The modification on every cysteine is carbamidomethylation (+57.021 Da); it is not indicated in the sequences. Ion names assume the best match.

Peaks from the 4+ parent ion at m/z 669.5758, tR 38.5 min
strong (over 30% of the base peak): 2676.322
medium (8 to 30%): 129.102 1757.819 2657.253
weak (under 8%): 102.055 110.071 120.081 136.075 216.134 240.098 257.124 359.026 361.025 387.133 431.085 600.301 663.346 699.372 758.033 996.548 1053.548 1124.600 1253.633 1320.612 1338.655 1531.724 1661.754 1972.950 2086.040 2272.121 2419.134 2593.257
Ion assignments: y4 = 600.301, y5 +V = 699.372, y8 +PSI = 996.548, y9 +G = 1053.548, y10 +A = 1124.600, y11 +E = 1253.633, y13 +YD = 1531.724, y15 +PE = 1757.819, y17 +SK = 1972.950, y18 +I = 2086.040, y19 +W = 2272.121, y19³⁺ = 758.033, y20 +M[+15.9949] = 2419.134, b2 +QQ = 257.124, b2-NH3 = 240.098, b3-NH3 = 387.133, b14-H2O = 1661.754, immonium E = 102.055, immonium H = 110.071, immonium Y = 136.075
Interpretation: QQM[+15.9949]WISKPEYDEAGPSIVHRKC - firm
Modifications: oxidation on M3 | Formula: C116H179N33O36S2 | Error: +4.1 ppm | Share of listed intensity explained: 30% | Bonds covered: 12 of 21 | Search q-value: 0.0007 | Organism: Mus musculus | Measured neutral mass: 2674.274 Da

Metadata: Species sampled: Mus musculus. Sample conditions: extract: 80% acetonitrile supernatant, HLB solid phase extraction, reduced and alkylated peptides. Prep note: protease digestion skipped. Acquired on Q Exactive.